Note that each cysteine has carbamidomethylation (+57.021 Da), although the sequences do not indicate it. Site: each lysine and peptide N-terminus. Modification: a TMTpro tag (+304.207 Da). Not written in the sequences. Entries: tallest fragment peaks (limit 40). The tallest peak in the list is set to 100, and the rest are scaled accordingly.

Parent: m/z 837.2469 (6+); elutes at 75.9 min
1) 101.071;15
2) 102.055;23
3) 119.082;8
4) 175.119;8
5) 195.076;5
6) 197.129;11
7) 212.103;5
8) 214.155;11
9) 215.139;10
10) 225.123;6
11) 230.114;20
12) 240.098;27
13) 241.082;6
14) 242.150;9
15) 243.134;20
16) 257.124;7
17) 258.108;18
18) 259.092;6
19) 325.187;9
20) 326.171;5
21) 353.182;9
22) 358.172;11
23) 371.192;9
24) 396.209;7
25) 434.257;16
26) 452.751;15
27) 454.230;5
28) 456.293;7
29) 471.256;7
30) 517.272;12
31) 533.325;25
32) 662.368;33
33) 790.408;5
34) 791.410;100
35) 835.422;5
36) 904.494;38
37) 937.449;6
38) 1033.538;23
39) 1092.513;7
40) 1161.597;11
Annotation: 175.119 y1; 456.293 y4; 434.257 b1; 533.325 b2; 662.368 b3; 791.410 b4; 904.494 b5; 1033.538 b6; 1161.597 b7; 197.129 internal LT-H2O; 212.103 internal TQ-H2O; 214.155 internal QL-CO; 215.139 internal LT; 225.123 internal EL-H2O; 230.114 internal TQ; 240.098 internal EQ-H2O; 241.082 internal EE-H2O; 242.150 internal QL; 243.134 internal EL; 257.124 internal QQ; 258.108 internal EQ; 259.092 internal EE; 353.182 internal LEQ-H2O; 358.172 internal TQQ; 371.192 internal LEQ; 471.256 internal QLTQ; 101.071 Imm-Q; 102.055 Imm-E
Potential peptides:
1. EVEELEQLTQQLMQDMEHPQRQNVAVNELCGRCHQPLAR (confidence 0.60)
Measured neutral mass: 5017.438 Da

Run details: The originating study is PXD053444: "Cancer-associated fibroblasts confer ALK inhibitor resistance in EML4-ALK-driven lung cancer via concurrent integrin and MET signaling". This sample is of Homo sapiens origin. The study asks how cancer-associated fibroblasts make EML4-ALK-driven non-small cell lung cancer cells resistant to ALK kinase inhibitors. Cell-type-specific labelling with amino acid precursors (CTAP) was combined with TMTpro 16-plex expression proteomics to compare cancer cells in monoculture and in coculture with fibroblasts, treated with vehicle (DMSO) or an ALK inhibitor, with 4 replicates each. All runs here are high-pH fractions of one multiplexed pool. Conditions of this sample: run type: fraction series; extract: whole proteome (no phospho-enrichment); tmt channels: vehicle (DMSO) or ALK inhibitor (AL1), monoculture or coculture with fibroblasts, 4 replicates each; fraction: 11. The proteins were cleaved with trypsin. Peptides were fragmented with HCD and the spectra were recorded on Q Exactive.